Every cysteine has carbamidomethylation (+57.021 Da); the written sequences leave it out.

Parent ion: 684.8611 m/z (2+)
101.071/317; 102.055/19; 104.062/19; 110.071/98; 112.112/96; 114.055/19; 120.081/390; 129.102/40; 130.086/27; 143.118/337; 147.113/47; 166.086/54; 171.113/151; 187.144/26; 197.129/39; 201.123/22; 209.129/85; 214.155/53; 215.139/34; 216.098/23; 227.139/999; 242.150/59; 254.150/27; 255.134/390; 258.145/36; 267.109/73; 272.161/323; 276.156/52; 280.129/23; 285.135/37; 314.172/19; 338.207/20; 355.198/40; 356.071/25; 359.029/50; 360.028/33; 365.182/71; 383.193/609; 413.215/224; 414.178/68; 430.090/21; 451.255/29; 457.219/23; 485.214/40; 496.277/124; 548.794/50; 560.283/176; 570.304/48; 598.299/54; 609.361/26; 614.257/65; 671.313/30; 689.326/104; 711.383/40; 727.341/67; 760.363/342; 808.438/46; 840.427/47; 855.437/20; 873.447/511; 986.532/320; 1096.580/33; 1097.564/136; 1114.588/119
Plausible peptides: {"[Delta:H(2)C(2)]-DLQILAEFHEK": 0.80}
Precursor neutral mass: 1367.708 Da
Annotated peaks:
101.071/317 <imm Q>; 102.055/19 <imm E>; 104.062/19 <?>; 110.071/98 <imm H>; 112.112/96 <?>; 114.055/19 <a1>; 120.081/390 <imm F>; 129.102/40 <y1-H2O>; 130.086/27 <y1-NH3>; 143.118/337 <?>; 147.113/47 <y1>; 166.086/54 <?>; 171.113/151 <?>; 187.144/26 <?>; 197.129/39 <?>; 201.123/22 <?>; 209.129/85 <?>; 214.155/53 <int LQ-CO>; 215.139/34 <?>; 216.098/23 <?>; 227.139/999 <a2>; 242.150/59 <int LQ>; 254.150/27 <?>; 255.134/390 <b2>; 258.145/36 <y2-H2O>; 267.109/73 <int HE>; 272.161/323 <?>; 276.156/52 <y2>; 280.129/23 <?>; 285.135/37 <int FH>; 314.172/19 <int LAE>; 338.207/20 <?>; 355.198/40 <a3>; 356.071/25 <?>; 359.029/50 <?>; 360.028/33 <?>; 365.182/71 <b3-H2O>; 383.193/609 <b3>; 413.215/224 <y3>; 414.178/68 <int EFH>; 430.090/21 <?>; 451.255/29 <?>; 457.219/23 <?>; 485.214/40 <int AEFH>; 496.277/124 <b4>; 548.794/50 <y9-H2O++>; 560.283/176 <y4>; 570.304/48 <?>; 598.299/54 <?>; 609.361/26 <b5>; 614.257/65 <?>; 671.313/30 <y5-H2O>; 689.326/104 <y5>; 711.383/40 <?>; 727.341/67 <?>; 760.363/342 <y6>; 808.438/46 <?>; 840.427/47 <?>; 855.437/20 <y7-H2O>; 873.447/511 <y7>; 986.532/320 <y8>; 1096.580/33 <y9-H2O>; 1097.564/136 <y9-NH3>; 1114.588/119 <y9>

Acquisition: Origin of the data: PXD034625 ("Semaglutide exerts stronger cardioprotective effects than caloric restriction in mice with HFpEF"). The sample comes from Mus musculus. Sample conditions: material: blood plasma. Protein cleavage by trypsin. Fragmentation was done with HCD.